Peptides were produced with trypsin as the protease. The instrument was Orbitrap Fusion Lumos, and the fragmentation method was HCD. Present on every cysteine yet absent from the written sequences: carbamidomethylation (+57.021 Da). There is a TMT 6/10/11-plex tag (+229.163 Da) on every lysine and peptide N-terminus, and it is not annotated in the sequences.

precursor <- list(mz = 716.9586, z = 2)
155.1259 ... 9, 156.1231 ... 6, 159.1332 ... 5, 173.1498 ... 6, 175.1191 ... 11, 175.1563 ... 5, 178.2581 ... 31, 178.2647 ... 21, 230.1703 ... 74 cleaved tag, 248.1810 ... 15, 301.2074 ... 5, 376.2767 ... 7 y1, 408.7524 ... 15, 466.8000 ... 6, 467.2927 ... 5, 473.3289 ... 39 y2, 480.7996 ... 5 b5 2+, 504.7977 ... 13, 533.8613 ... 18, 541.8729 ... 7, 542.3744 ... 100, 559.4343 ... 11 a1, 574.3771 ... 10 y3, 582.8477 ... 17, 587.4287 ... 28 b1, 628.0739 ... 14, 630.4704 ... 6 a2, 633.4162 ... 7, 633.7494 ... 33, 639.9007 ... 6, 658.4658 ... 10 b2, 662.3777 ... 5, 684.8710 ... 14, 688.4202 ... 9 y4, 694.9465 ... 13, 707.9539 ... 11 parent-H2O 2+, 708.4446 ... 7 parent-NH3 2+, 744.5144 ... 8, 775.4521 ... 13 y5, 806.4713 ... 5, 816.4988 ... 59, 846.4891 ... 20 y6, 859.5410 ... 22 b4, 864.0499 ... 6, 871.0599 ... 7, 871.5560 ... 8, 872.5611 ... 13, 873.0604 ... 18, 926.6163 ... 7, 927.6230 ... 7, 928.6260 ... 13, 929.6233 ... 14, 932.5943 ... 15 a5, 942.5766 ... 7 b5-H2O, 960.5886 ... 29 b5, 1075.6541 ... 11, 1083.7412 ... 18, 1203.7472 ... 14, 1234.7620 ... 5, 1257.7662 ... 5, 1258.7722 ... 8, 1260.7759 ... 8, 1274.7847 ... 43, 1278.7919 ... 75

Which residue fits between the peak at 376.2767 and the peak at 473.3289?
Gap: 97.0522 | Match: proline (P) | Residue mass: 97.0528

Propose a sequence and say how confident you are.
1) KASNTPK (99%)

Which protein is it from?
LisH domain-containing protein ARMC9 (Armc9, A0A9J7GVH2), residues 189 to 195; number of other genes with the same peptide: 1.